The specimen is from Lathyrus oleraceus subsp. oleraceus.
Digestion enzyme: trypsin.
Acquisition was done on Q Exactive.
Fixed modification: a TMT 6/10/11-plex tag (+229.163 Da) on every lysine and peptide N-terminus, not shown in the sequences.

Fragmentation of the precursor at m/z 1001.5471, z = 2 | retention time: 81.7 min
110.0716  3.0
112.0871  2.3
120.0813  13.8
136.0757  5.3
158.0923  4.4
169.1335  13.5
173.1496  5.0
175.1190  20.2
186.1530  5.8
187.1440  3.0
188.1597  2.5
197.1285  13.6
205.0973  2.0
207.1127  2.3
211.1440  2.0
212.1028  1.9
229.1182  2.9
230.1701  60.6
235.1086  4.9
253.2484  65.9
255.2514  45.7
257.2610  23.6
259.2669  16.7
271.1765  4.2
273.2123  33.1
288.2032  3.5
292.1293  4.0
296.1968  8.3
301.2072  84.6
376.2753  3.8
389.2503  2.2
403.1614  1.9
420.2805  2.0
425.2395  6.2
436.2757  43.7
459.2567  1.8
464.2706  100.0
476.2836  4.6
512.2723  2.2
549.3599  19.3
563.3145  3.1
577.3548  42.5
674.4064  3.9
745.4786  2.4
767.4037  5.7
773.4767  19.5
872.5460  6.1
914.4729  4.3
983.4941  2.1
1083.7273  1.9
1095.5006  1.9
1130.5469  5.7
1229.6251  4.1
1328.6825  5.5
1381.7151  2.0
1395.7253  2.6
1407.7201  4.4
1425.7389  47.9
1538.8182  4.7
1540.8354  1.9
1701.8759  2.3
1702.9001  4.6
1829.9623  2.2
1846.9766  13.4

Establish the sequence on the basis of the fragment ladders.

Neutral precursor mass: 2001.080 Da, from m/z 1001.5471 at charge 2+.

y series, C-terminal end first, starting from the mass of water plus a proton (19.018):
y1 175.1190: +156.1012 = R
y2 288.2032: +113.0842 = L/I
y3 389.2503: +101.0471 = T
y4 476.2836: +87.0333 = S
y5 563.3145: +87.0309 = S
y7 767.4037: +204.0892 = tentatively F + G, order unknown
y8 914.4729: +147.0692 = F
y10 1130.5469: +216.0740 = tentatively C + L/I, or D + T, or E + S, order unknown
y11 1229.6251: +99.0782 = V
y12 1328.6825: +99.0574 = V
y13 1425.7389: +97.0564 = P
y14 1538.8182: +113.0793 = L/I
y15 1701.8759: +163.0577 = Y
How far from the last y ion to MH+? 300.21 = A with the terminal +229.16

b-ion ladder, read starting at the N-terminus, from a single proton (1.007):
b1 301.2072: +300.1999 = A with the terminal +229.16
b2 464.2706: +163.0634 = Y
b3 577.3548: +113.0842 = L/I
b4 674.4064: +97.0516 = P
b5 773.4767: +99.0703 = V
b6 872.5460: +99.0693 = V

These singly charged ions give only part of the sequence: AYLPVV(216.0740 Da)F(204.0892 Da)SSTLR. Read L as L or I.

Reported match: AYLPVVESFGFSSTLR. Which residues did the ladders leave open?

Gap 216.0740 -> ES (216.075)
Gap 204.0892 -> GF (204.090)
Total: 2001.077 Da calculated, 2001.080 Da from the precursor.

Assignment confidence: 99%
Peak labels: 175.1190 y1, 288.2032 y2, 389.2503 y3, 476.2836 y4, 563.3145 y5, 767.4037 y7, 914.4729 y8, 1130.5469 y10, 1229.6251 y11, 1328.6825 y12, 1425.7389 y13, 1538.8182 y14, 1701.8759 y15, 301.2072 b1, 464.2706 b2, 577.3548 b3, 674.4064 b4, 773.4767 b5, 872.5460 b6, 158.0923 y1-NH3, 271.1765 y2-NH3, 459.2567 y4-NH3, 983.4941 y9-H2O, 1407.7201 y13-H2O, 273.2123 a1, 436.2757 a2, 549.3599 a3, 745.4786 a5, 169.1335 int. PV-CO, 197.1285 int. PV, 205.0973 int. FG, 207.1127 int. SF-CO, 211.1440 int. LP, 229.1182 int. VE, 235.1086 int. SF, 292.1293 int. SFG, 296.1968 int. PVV, 425.2395 int. PVVE, 512.2723 int. PVVES, 112.0871 immonium R-NH3, 120.0813 immonium F, 136.0757 immonium Y, 230.1701 whole tag